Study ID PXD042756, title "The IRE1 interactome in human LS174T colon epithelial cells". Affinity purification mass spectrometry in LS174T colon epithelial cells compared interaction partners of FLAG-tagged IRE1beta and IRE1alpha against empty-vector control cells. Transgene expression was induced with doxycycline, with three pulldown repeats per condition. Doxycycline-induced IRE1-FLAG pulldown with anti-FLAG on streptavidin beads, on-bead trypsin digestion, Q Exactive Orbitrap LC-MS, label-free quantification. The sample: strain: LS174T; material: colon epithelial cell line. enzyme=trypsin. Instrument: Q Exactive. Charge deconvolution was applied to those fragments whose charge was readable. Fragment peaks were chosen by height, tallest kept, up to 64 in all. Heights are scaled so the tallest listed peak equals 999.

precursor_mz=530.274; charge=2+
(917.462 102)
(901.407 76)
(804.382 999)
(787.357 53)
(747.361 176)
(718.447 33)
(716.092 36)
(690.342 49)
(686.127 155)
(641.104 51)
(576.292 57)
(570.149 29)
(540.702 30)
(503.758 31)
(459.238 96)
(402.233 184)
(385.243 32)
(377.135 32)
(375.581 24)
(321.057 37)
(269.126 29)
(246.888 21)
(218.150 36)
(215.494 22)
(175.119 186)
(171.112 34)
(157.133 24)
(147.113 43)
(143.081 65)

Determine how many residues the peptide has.
12 residues.

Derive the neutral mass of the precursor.
From (m/z − 1.00728) × 2 we get 1058.533 Da.

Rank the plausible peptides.
AALGGNSSPSAK (99%)

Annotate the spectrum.
  143.08 b2
  147.11 y1
  171.11 int LG
  218.15 y2
  402.23 y4
  459.24 y10^2+
  576.29 y6
  690.34 y7
  747.36 y8
  787.36 y9-NH3
  804.38 y9
  917.46 y10

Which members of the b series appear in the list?
b2.